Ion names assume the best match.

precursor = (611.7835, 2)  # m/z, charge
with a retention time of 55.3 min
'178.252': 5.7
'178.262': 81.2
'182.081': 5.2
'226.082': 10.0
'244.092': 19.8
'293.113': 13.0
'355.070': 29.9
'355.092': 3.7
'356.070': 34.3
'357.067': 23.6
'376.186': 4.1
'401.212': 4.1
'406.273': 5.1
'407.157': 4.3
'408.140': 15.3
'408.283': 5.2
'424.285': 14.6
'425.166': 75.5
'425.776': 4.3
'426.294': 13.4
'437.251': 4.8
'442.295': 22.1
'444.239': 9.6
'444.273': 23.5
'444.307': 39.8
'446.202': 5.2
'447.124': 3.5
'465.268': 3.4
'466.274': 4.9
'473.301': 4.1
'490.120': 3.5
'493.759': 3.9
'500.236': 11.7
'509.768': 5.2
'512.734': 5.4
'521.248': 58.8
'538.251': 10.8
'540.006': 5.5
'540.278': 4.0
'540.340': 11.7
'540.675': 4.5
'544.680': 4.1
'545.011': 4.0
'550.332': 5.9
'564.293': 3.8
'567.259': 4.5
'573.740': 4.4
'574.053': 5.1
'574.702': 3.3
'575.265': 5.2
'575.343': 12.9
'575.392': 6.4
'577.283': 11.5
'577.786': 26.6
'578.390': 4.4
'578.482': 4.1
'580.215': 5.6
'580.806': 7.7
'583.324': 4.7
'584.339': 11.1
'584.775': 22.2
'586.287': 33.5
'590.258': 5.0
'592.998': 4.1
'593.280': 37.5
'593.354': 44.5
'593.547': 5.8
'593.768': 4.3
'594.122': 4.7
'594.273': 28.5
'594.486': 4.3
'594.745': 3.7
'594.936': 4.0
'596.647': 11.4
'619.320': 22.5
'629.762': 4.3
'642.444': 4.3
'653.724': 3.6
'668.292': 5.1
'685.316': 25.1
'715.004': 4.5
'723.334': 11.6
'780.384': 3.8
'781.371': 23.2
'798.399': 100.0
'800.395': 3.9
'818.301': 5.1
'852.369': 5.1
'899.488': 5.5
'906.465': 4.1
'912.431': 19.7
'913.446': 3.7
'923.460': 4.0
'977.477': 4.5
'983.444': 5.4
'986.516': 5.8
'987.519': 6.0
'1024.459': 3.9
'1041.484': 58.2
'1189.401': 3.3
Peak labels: 798.399 -> b7 | 425.166 -> y3 | 1041.484 -> b9 | 685.316 -> b6 | 781.371 -> b7-NH3 | 408.140 -> y3-NH3 | 293.113 -> y2-H2O | 500.236 -> b4 | 723.334 -> y6 | 538.251 -> y4 | 182.081 -> y1 | 668.292 -> b6-NH3 | 852.369 -> y7 | 407.157 -> y3-H2O | 1024.459 -> b9-NH3 | 780.384 -> b7-H2O
Best match: QEIENAINEY (confidence 0.99)
Modifications: none | Elemental formula: C52H79N13O21 | Calculated mass: 1221.5513 Da | Error: +0.9 ppm | Share of listed intensity explained: 28% | Backbone bonds with an ion: 5 of 9 | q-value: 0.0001 | From protein: FERM domain-containing protein 4B (FRMD4B, Q9Y2L6) | Position in protein: 546-555 | Taxon: Homo sapiens | Neutral mass: 1221.552 Da

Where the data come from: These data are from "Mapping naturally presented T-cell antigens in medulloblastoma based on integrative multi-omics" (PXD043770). The biological source of the sample is Homo sapiens. Recorded for this sample: material: brain tumor tissue; clinical group: medulloblastoma; extract: HLA class I immunoprecipitation (W6/32). The workflow contained no protease digestion step. The instrument was Orbitrap Fusion Lumos, and the fragmentation method was CID.